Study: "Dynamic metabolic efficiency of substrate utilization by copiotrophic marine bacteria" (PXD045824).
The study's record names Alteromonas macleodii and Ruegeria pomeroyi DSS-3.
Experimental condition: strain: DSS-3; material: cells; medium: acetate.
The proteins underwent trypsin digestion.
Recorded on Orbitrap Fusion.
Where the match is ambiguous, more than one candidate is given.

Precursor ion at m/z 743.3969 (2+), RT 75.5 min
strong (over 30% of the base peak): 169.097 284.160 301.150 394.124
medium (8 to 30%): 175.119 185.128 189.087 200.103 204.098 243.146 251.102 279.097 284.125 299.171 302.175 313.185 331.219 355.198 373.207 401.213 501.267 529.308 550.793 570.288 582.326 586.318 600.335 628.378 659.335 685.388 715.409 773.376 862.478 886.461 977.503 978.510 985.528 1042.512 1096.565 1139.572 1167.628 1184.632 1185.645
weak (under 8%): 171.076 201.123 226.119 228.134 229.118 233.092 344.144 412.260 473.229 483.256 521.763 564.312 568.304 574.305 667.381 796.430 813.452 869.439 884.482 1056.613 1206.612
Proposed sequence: STIAQVLNKTEPAN (secure)
Monoisotopic mass: 1484.7835 Da | Error: -2.8 ppm | Bond coverage: 9 of 13 | Protein match: Sec translocon accessory complex subunit YajC (yajC, Q5LR10) | Location: 108-121 | Protein's organism: Ruegeria pomeroyi
Annotation:
PA internal: 169.097
b2-H2O: 171.076
IA internal: 185.128
b2: 189.087
AQ internal: 200.103
y2: 204.098
QV internal: 228.134
NK internal: 243.146
y3-NH3: 284.125
b3-H2O: 284.160
AQV internal: 299.171
y3: 301.150
IAQ internal: 313.185
b4-H2O: 355.198
b4: 373.207
b5-H2O: 483.256
b5: 501.267
b6-H2O: 582.326
b6: 600.335
y6: 659.335
y7: 773.376
y8-NH3: 869.439
y8: 886.461
y9: 985.528
y10-NH3: 1096.565
b11-H2O: 1167.628
y11: 1184.632
b11: 1185.645
Apparently also in the isolation window: YDDLDFSVKPER (2+, m/z 742.35): y1 175.119, b2 279.097, b3 394.124, y3 401.213, y4 529.308, y5 628.378, y6 715.409, y7 862.478, y8 977.503